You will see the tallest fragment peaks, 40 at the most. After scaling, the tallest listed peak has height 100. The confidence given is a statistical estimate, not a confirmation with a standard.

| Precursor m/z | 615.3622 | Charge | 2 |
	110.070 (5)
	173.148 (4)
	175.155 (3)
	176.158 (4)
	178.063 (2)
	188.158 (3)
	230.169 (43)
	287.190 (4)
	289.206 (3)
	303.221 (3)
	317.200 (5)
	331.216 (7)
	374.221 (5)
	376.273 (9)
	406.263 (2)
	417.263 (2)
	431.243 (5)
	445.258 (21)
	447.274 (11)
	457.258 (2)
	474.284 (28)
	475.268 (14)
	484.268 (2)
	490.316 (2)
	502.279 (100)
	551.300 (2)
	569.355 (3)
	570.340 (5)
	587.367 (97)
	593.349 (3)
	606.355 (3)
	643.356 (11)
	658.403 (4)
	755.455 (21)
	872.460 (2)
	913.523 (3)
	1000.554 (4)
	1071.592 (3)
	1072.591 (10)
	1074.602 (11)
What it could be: {"[TMT6plex]-SGTPAPNK[TMT6plex]": "high"}
Modifications: a TMT 6/10/11-plex tag on the N-terminus and a TMT 6/10/11-plex tag on K8
Molecular formula: C48[13C]8H94N12[15N]2O16
Theoretical neutral mass: 1228.7181 Da
Share of listed intensity explained: 51%
Bond coverage: 7 of 7
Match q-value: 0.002
Measured neutral mass: 1228.710 Da
Peptide ends: one end was not made by the enzyme
Order not fixed by the main ion series: none
Fragment annotation: 376.273 [y1], 490.316 [y2], 587.367 [y3], 658.403 [y4], 755.455 [y5], 913.523 [y7], 317.200 [b1], 374.221 [b2], 475.268 [b3], 643.356 [b5], 569.355 [y3-H2O], 570.340 [y3-NH3], 457.258 [b3-H2O], 289.206 [a1], 447.274 [a3], 606.355 [p-H2O 2+], 230.169 [cleaved tag]

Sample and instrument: Digest: trypsin. How were the ions fragmented? By HCD.